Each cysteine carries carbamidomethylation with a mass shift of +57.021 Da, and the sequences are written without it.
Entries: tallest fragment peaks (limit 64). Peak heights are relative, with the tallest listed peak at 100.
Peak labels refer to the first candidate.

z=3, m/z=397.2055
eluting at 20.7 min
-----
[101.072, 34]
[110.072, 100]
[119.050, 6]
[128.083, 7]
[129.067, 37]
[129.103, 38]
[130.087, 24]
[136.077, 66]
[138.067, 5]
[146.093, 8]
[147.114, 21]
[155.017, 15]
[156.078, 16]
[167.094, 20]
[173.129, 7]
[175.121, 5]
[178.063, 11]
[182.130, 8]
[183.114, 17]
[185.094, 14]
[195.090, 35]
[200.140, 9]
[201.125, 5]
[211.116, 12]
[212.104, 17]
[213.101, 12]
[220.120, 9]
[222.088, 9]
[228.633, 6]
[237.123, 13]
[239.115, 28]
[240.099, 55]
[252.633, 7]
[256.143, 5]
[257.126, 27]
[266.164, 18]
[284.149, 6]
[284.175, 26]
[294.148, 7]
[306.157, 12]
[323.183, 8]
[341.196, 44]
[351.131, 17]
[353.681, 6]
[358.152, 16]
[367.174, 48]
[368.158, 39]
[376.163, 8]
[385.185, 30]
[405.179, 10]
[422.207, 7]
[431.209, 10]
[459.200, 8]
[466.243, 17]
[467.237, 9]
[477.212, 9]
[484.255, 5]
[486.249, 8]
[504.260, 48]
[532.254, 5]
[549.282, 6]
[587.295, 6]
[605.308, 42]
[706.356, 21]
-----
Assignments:
| m/z | ion |
|---|---|
| 147.114 | y1 |
| 284.175 | y2 |
| 341.196 | y3 |
| 504.260 | y4 |
| 252.633 | y4^2+ |
| 605.308 | y5 |
| 706.356 | y6 |
| 353.681 | y6^2+ |
| 257.126 | b2 |
| 385.185 | b3 |
| 484.255 | b4 |
| 129.103 | y1-18 |
| 130.087 | y1-17 |
| 266.164 | y2-18 |
| 323.183 | y3-18 |
| 486.249 | y4-18 |
| 587.295 | y5-18 |
| 239.115 | b2-18 |
| 240.099 | b2-17 |
| 367.174 | b3-18 |
| 368.158 | b3-17 |
| 466.243 | b4-18 |
| 101.072 | a1 |
| 167.094 | int GH-28 |
| 173.129 | int VT-28 |
| 183.114 | int VT-18 |
| 195.090 | int GH |
| 201.125 | int VT |
| 358.152 | int YGH |
| 459.200 | int TYGH |
| 110.072 | immonium H |
| 136.077 | immonium Y |
ID: QQQVTTYGHK
Confidence: confident, 99%
Close rivals: none in contention
Mods: none
Molecular formula: C51H80N16O17
Matched intensity: 73%
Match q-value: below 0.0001
Neutral mass: 1188.595 Da

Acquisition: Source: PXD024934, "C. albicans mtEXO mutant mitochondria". Organism of origin: Candida albicans. Conditions of this sample: material: isolated mitochondria; extract: FASP trypsin digest. Proteins were cut into peptides with trypsin. Spectra from LTQ Orbitrap Elite, fragmentation method HCD.